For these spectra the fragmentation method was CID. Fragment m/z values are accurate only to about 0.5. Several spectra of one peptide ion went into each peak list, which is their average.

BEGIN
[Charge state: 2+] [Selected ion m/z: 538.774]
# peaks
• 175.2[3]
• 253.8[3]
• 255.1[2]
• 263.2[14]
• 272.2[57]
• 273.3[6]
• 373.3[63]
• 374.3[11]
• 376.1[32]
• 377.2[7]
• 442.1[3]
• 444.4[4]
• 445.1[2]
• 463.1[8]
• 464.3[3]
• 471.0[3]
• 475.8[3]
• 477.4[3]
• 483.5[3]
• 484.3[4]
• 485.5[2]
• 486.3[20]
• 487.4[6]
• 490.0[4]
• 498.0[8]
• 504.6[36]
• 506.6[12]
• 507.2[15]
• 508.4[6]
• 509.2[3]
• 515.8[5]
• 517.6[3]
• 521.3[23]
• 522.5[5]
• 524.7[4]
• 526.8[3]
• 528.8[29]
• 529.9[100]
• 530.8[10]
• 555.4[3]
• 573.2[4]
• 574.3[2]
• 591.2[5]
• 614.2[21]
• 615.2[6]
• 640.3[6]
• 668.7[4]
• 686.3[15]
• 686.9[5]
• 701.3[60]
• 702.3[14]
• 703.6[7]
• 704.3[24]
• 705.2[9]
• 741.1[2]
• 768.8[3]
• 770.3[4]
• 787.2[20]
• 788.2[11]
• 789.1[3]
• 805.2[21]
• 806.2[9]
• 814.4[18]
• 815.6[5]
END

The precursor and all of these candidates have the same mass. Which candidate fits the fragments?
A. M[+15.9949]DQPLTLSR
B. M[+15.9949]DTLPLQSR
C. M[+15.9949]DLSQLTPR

Candidate C: M[+15.9949]DLSQLTPR. Matches among the b and y ions: 7 for A, 7 for B and 13 for C.

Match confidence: confident, 99%
Identified fragments:
m/z 175.2: y1+
m/z 255.1: y2-NH3+
m/z 263.2: b2+
m/z 272.2: y2+
m/z 373.3: y3+
m/z 374.3: y3+ isotope
m/z 376.1: b3+
m/z 377.2: b3+ isotope
m/z 445.1: b4-H2O+
m/z 463.1: b4+
m/z 464.3: b4+ isotope
m/z 486.3: y4+
m/z 487.4: y4+ isotope
m/z 529.9: precursor-H2O++
m/z 573.2: b5-H2O+
m/z 591.2: b5+
m/z 614.2: y5+
m/z 615.2: y5+ isotope
m/z 686.3: b6-H2O+
m/z 701.3: y6+
m/z 702.3: y6+ isotope
m/z 704.3: b6+
m/z 705.2: b6+ isotope
m/z 787.2: b7-H2O+
m/z 788.2: b7-H2O+ isotope
m/z 805.2: b7+
m/z 806.2: b7+ isotope
m/z 814.4: y7+
m/z 815.6: y7+ isotope